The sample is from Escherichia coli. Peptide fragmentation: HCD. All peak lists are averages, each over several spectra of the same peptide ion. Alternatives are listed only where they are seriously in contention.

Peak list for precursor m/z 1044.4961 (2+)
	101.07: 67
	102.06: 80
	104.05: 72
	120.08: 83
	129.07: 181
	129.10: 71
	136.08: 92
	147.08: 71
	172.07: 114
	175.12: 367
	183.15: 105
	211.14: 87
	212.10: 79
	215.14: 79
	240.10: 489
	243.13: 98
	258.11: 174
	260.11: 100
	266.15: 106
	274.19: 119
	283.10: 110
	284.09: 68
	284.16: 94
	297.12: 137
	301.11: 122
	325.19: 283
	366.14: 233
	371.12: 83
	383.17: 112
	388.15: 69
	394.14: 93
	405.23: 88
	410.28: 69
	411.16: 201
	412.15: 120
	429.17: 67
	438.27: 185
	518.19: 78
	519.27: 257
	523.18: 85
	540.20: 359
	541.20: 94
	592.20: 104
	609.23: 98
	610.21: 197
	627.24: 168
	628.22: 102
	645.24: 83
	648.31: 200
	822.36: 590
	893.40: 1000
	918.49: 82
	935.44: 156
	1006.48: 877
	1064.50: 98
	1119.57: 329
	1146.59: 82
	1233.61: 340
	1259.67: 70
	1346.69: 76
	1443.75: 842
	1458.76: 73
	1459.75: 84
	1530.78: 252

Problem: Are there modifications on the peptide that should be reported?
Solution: Yes, this peptide carries propionamide on C13.

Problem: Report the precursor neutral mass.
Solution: Subtract 1.00728 from the m/z and multiply the result by 2: 2086.978 Da.

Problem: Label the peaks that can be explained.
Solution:
* 175.12 = y1
* 274.19 = y2
* 405.23 = y3
* 519.27 = y4
* 648.31 = y5
* 822.36 = y6
* 893.40 = y7
* 1006.48 = y8
* 1119.57 = y9
* 1233.61 = y10
* 1346.69 = y11
* 1443.75 = y12
* 1530.78 = y13
* 258.11 = b2
* 429.17 = b4
* 645.24 = b6
* 240.10 = b2-H2O
* 297.12 = b3-H2O
* 411.16 = b4-H2O
* 412.15 = b4-NH3
* 540.20 = b5-H2O
* 627.24 = b6-H2O
* 628.22 = b6-NH3
* 1064.50 = b10-H2O
* 102.06 = a1
* 172.07 = internal-GN
* 183.15 = internal-PL-CO
* 211.14 = internal-PL
* 283.10 = internal-GNE-H2O
* 301.11 = internal-GNE
* 325.19 = internal-PLN
* 388.15 = internal-GNES
* 438.27 = internal-PLNI
* 101.07 = immonium Q
* 104.05 = immonium M
* 541.20 = b5-H2O iso1

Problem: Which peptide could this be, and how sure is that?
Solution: EQGNESPLNIIAC(+71.04)ENMVR
Estimated probability: 0.99
Other possibilities: none

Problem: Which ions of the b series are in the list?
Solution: b2, b4 and b6.

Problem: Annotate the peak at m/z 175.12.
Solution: For m/z 175.12, the assignment is y1: the last residue (R), charge 1+.

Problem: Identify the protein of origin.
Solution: Mannitol-1-phosphate 5-dehydrogenase (mtlD, P09424), residues 108 to 125.

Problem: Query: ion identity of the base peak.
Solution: At m/z 893.40 the ion is y7, which denotes the last 7 residues (ACENMVR), charge 1+.